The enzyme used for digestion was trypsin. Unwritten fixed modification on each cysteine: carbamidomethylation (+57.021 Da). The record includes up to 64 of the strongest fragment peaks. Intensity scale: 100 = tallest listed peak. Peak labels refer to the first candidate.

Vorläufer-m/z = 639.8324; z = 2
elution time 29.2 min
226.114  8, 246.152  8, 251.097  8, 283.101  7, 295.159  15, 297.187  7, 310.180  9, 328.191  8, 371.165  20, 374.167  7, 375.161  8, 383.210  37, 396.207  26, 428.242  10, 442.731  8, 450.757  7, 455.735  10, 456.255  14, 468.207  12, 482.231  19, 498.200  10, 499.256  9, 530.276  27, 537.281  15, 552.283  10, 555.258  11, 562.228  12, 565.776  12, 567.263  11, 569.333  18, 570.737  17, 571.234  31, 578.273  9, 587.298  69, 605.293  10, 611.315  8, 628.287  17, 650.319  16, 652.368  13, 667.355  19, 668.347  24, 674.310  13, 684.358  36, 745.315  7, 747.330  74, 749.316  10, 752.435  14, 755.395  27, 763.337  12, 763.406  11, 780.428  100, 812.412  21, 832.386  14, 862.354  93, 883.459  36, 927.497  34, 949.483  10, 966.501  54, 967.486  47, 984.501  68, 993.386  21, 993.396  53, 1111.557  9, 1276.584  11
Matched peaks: 295.159 (y2 +YL); 396.207 (y3 +T); 328.191 (b3 +AKQ); 456.255 (b4 +Q); 569.333 (b5 +L); 684.358 (b6 +D); 755.395 (b7 +A); 812.412 (b8 +G); 883.459 (b9 +A); 984.501 (b10 +T); 310.180 (b3-H2O); 966.501 (b10-H2O); 967.486 (b10-NH3); 565.776 (b11-NH3++)
Interpretation: AKQQLDAGATYL 99%
PTMs: none; Molecular formula: C56H91N15O19; Monoisotopic mass: 1277.6616 Da; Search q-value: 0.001; Specificity: one end was not made by the enzyme; Order taken from the database: A1-Q3, Y11-L12